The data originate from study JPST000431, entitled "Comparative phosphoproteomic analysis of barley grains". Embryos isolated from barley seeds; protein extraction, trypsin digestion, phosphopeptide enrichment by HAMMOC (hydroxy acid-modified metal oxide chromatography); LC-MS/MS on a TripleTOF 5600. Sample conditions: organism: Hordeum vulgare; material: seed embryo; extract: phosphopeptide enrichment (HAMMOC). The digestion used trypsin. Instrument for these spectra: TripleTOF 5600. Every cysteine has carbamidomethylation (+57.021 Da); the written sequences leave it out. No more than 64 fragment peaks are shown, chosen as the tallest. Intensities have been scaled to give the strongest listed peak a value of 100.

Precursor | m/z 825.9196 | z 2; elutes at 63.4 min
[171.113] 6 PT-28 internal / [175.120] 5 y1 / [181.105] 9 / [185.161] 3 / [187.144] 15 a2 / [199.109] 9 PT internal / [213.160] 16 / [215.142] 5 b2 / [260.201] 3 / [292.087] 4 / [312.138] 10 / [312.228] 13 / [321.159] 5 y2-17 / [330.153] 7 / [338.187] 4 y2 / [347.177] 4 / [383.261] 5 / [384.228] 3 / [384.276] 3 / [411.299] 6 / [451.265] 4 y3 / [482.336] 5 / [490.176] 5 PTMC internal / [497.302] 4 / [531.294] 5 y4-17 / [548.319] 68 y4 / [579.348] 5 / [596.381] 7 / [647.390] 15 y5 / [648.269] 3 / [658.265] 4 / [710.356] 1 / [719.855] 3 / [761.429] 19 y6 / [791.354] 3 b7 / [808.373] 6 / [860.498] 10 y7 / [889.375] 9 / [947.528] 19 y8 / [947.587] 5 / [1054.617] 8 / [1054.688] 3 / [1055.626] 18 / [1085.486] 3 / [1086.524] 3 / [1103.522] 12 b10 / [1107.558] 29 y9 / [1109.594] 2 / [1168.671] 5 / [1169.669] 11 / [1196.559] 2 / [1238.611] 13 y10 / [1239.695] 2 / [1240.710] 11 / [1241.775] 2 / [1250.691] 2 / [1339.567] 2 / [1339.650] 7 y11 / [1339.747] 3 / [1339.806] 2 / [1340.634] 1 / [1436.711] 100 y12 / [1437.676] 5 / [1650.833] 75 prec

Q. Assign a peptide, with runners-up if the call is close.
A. TLPTMCSVNVPLYR [99%]

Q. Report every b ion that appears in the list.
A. b2, b7 and b10.

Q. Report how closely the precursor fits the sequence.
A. Calculated m/z: 825.9207; error: -1.4 ppm.

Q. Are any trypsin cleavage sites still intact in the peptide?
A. No, none.

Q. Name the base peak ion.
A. Ion y12 is the peak at m/z 1436.711: the last 12 residues (PTMCSVNVPLYR), charge 1+.